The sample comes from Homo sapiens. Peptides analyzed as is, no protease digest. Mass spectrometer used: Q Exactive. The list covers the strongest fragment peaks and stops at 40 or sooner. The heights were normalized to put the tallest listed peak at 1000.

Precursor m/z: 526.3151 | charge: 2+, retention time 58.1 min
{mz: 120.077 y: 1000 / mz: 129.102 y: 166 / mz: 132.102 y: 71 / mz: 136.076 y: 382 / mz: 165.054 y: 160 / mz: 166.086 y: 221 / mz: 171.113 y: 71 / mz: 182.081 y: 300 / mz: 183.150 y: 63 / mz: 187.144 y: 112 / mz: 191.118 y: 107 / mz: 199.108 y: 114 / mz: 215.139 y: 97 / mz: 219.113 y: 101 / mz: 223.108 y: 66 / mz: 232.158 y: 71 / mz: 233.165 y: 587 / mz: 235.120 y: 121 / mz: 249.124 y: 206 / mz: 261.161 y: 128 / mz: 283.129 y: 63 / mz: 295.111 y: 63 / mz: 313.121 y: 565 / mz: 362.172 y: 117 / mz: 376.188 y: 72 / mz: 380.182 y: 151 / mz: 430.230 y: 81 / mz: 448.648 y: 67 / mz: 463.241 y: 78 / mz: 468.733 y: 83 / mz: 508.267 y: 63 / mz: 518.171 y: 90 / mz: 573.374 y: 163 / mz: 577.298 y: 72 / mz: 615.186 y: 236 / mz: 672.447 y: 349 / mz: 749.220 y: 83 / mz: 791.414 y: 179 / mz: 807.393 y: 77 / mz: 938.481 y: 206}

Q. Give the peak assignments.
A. 182.08 -> y1; 283.13 -> y2; 380.18 -> y3; 219.11 -> b2; 573.37 -> b5; 672.45 -> b6; 362.17 -> y3-H2O; 191.12 -> a2; 136.08 -> immonium Y

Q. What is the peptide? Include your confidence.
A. FALKIVPTY
Match confidence: 0.99

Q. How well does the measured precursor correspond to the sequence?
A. The m/z should be 526.3130 in theory, so the error is +4.1 ppm.

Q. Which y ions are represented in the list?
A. y1, y2 and y3.